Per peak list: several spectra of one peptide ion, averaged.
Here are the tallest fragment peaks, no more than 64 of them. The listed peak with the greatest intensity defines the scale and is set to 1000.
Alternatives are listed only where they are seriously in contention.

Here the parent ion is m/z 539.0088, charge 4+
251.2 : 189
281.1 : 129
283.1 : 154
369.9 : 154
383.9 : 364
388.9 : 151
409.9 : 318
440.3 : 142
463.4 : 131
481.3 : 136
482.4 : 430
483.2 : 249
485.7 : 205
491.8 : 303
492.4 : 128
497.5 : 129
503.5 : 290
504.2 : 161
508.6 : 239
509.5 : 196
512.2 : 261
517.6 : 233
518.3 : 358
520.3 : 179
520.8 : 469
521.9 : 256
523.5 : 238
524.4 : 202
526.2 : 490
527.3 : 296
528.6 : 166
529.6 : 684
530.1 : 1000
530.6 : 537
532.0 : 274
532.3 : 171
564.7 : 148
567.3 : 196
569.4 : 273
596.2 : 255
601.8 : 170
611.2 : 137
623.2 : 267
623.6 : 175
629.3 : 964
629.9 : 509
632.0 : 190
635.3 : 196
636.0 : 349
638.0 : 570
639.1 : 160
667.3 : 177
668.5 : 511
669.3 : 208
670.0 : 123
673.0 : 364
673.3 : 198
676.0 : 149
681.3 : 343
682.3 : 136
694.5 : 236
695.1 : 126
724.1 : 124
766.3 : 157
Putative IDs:
- HLQSYHIHGFDHNFC[Carbamidomethyl]LK (prob. 0.99)
Bond coverage: 9 of 16
Protein match: Galactose mutarotase (Galm, Q66HG4)
Protein positions: 233-249
Taxon: Rattus norvegicus
Fragment assignments: y4 at 567.3, y5 at 681.3, y6^2 at 409.9, y9^2 at 569.4, y10^2 at 638.0, y11^2 at 694.5, y16^3 at 673.0, b2 at 251.2, b5 at 629.3, b6 at 766.3, b6^2 at 383.9, b11^2 at 668.5, b12^3 at 491.8, b5-H2O or b10^2 at 611.2, y5 M+1 at 682.3

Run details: The sample under study is from Rattus norvegicus. Acquired with CID fragmentation. Low-resolution MS/MS; allow 0.5 m/z on fragment masses.